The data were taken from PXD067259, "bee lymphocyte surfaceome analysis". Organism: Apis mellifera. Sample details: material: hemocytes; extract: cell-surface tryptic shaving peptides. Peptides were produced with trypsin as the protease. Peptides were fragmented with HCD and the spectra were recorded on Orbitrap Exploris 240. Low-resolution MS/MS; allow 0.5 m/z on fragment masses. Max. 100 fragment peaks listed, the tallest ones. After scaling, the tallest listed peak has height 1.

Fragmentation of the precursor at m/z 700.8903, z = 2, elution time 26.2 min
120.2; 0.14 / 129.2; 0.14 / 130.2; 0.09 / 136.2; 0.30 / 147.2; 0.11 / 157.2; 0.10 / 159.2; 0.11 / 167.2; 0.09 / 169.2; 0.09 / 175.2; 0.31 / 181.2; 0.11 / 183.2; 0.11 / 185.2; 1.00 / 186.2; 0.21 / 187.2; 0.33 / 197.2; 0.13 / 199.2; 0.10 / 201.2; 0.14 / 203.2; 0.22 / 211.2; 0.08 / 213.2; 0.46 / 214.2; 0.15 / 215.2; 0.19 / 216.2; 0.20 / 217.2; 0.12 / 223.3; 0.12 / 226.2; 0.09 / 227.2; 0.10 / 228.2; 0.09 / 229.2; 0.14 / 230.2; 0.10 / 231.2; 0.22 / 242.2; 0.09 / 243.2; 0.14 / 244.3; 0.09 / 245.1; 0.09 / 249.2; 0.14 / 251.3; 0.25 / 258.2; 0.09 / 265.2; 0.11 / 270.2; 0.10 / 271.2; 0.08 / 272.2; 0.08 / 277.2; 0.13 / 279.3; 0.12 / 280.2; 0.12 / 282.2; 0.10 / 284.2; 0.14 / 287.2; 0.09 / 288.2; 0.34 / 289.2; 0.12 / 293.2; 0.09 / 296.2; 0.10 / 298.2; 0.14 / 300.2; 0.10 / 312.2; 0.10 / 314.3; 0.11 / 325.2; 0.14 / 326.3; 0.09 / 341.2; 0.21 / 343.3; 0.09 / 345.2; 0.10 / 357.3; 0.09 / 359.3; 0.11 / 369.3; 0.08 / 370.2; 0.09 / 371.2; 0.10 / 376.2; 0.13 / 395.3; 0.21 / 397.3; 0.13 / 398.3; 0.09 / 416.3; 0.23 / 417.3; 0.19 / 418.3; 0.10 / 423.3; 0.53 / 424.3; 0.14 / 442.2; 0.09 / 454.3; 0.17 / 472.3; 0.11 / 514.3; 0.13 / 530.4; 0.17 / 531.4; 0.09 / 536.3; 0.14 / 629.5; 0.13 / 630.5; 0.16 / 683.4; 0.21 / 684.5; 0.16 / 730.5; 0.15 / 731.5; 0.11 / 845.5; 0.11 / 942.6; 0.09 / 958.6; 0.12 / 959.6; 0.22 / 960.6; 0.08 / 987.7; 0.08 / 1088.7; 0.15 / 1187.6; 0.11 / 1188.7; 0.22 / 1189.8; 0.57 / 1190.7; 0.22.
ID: VITENNTVIEIR
Probability: 99%
Mods: none | Calculated mass: 1399.7671 Da | Precursor mass error: -0.7 ppm | Share of listed intensity explained: 23% | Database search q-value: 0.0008 | From protein: Large ribosomal subunit protein uL6 (551107, A0A7M7R987) | Taxon: Apis mellifera | Neutral mass: 1399.766 Da | Residues the ladder does not order: V1-I2
Peak annotations:
157.2	y1-H2O
175.2	y1
185.2	a2
213.2	b2
270.2	y2-H2O
288.2	y2
296.2	b3-H2O
314.3	b3
417.3	y3
530.4	y4
629.5	y5
730.5	y6
958.6	y8
1188.7	y10